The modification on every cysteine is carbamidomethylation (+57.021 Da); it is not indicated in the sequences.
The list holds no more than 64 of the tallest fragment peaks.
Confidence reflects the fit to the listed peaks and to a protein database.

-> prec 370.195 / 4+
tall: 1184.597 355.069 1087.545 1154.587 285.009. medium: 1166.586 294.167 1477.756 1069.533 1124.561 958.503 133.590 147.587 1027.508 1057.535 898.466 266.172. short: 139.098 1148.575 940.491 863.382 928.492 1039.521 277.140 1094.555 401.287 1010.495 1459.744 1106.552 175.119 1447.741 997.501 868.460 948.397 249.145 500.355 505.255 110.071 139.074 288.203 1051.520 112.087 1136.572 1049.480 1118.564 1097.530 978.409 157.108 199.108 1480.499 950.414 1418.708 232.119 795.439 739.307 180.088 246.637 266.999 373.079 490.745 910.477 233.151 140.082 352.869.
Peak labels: none made
Top hit: none found

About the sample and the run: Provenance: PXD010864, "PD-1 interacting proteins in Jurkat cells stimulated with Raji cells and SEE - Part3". The biological source of the sample is Homo sapiens. Sample conditions: strain: Jurkat T cells with Raji B cells; material: cell lysate; extract: Strep-Tactin affinity purification of PD-1 complexes. The peptides come from proteins digested with trypsin. Run on Orbitrap Fusion Lumos. Fragments with a clear isotope pattern were recalculated as singly charged ions.